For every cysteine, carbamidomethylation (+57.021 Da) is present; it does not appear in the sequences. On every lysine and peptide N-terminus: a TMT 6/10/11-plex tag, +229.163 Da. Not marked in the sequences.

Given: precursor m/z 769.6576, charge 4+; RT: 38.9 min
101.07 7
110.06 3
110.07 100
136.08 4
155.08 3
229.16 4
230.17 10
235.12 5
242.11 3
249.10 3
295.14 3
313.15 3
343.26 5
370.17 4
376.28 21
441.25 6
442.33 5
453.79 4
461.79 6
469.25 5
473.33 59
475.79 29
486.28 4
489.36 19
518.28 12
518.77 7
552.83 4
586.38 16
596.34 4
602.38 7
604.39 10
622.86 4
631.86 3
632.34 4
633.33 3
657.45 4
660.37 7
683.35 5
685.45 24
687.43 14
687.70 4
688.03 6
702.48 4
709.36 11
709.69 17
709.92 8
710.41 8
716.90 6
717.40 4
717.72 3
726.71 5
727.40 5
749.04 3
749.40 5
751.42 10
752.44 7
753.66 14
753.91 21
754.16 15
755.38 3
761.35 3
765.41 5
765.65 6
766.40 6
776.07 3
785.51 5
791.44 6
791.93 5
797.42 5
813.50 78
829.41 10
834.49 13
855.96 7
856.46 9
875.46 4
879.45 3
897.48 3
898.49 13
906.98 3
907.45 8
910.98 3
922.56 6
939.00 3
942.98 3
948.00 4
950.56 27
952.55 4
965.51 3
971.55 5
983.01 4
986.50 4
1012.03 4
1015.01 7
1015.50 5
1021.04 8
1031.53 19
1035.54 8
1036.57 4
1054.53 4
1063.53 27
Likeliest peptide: LVSGVQHPGSAGVYETTQHFM(+15.99)DIK
Match confidence: 99%
Could also be: none in contention
Bond coverage: 19 of 23
From protein: Protein ERGIC-53 (Lman1, Q62902)
Species: Rattus norvegicus
Residues the ladder does not order: L1-V2, S3-G4, T16-Q18
Ion assignments: immonium Q = 101.07, immonium H = 110.07, immonium Y = 136.08, internal PG = 155.08, intact tag = 230.17, internal HP = 235.12, internal PGS = 242.11, internal PGSA = 313.15, internal PGSAG = 370.17, y1 = 376.28, b2 = 442.33, b7 2+ = 475.79, y6-CH4SO 2+ = 486.28, y2 = 489.36, y6 2+ = 518.28, b9 2+ = 552.83, b4 = 586.38, b10 2+ = 596.34, y3 = 604.39, b11-H2O 2+ = 622.86, b11 2+ = 631.86, a5 = 657.45, b12 2+ = 660.37, y9 2+ = 683.35, b5 = 685.45, y4-CH4SO = 687.43, y17 3+ = 709.36, y17 3+ M+1 = 709.69, b19 3+ = 726.71, y4 = 751.42, precursor-CH4SO 4+ = 753.66, precursor-CH4SO 4+ M+1 = 753.91, precursor-CH4SO 4+ M+2 = 754.16, precursor-NH3 4+ = 765.41, precursor-NH3 4+ M+1 = 765.65, a6 = 785.51, b14 2+ = 791.44, b6 = 813.50, y11 2+ = 829.41, y5-CH4SO = 834.49, b15 2+ = 855.96, b15 2+ M+1 = 856.46, y13-CH4SO 2+ = 875.46, b16-H2O 2+ = 897.48, y5 = 898.49, y13 2+ = 907.45, y14-CH4SO 2+ = 910.98, y14 2+ = 942.98, b17-H2O 2+ = 948.00, b7 = 950.56, y6-CH4SO = 971.55, y16-CH4SO 2+ = 983.01, y15 2+ = 986.50, b18-H2O 2+ = 1012.03, y16 2+ = 1015.01, b18 2+ = 1021.04, y17-CH4SO 2+ = 1031.53, y6 = 1035.54, y17-H2O 2+ = 1054.53, y17 2+ = 1063.53

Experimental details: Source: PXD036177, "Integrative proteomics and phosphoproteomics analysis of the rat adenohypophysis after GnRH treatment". The sample analysed here came from Rattus norvegicus. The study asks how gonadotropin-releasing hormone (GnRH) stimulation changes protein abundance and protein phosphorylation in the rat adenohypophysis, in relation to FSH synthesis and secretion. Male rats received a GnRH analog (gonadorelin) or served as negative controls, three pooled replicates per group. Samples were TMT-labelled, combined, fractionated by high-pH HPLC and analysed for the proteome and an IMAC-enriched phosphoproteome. Sample conditions: material: adenohypophysis; multiplexed conditions: negative control and GnRH (gonadorelin) treated. Digested with trypsin. Tandem mass spectra were obtained on Q Exactive HF by means of HCD fragmentation.